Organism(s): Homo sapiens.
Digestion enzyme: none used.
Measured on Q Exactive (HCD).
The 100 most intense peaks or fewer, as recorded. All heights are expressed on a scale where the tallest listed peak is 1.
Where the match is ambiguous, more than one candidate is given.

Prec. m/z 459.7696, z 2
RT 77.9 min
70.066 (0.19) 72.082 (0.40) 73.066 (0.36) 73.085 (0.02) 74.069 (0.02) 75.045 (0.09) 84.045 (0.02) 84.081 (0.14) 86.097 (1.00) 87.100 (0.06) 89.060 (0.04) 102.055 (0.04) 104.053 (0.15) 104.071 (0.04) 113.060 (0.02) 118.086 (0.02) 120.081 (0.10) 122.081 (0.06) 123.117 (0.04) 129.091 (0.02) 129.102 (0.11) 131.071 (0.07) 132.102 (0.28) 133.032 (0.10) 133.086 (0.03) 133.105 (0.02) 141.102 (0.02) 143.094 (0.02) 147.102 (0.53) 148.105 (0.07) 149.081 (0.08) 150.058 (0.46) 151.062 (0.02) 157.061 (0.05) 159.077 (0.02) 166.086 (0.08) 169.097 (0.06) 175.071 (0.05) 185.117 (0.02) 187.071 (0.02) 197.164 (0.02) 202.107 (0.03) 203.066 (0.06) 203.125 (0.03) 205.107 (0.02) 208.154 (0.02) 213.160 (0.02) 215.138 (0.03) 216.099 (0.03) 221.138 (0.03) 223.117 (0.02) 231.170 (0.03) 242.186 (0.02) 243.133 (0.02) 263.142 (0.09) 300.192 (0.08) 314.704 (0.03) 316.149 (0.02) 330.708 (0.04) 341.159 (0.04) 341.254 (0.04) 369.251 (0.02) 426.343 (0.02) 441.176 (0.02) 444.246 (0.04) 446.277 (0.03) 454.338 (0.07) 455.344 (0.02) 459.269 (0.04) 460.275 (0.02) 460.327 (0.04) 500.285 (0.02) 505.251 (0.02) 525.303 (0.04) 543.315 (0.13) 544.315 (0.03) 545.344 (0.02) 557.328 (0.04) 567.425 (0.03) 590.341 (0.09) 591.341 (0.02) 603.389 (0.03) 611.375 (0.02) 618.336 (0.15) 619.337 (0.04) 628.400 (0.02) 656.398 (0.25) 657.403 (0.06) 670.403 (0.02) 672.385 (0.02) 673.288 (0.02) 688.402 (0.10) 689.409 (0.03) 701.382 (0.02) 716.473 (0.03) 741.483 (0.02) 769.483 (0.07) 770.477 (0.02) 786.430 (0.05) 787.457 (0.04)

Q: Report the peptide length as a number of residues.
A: Length: 8 residues.

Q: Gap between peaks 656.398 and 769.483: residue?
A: Difference 113.085, in line with leucine or isoleucine (L/I) (residue mass 113.084).

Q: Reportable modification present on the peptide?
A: None.

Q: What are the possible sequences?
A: {"SDLKVILM": 0.99}

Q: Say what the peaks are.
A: 72.082 = imm. V | 73.085 = imm. V isotope | 84.081 = imm. K-NH3 | 86.097 = imm. L/I | 87.100 = imm. L/I isotope | 104.053 = imm. M | 150.058 = y1 | 151.062 = y1 isotope | 175.071 = a2 | 203.066 = b2 | 213.160 = internal-VI | 242.186 = internal-LK | 263.142 = y2 | 316.149 = b3 | 341.254 = internal-LKV | 444.246 = b4 | 454.338 = internal-LKVI | 455.344 = internal-LKVI isotope | 525.303 = b5-H2O | 543.315 = b5 | 544.315 = b5 isotope | 603.389 = y5 | 628.400 = a6 | 656.398 = b6 | 657.403 = b6 isotope | 716.473 = y6 | 741.483 = a7 | 769.483 = b7

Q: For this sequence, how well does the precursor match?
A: Taking 459.7701 as the calculated m/z, the error equals -1.0 ppm.

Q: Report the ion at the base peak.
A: Assignment for m/z 86.097: imm. L/I, i.e. the immonium ion of leucine or isoleucine.

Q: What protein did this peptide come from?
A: ATP-dependent DNA/RNA helicase DHX36 (DHX36, Q9H2U1), residues 358 to 365.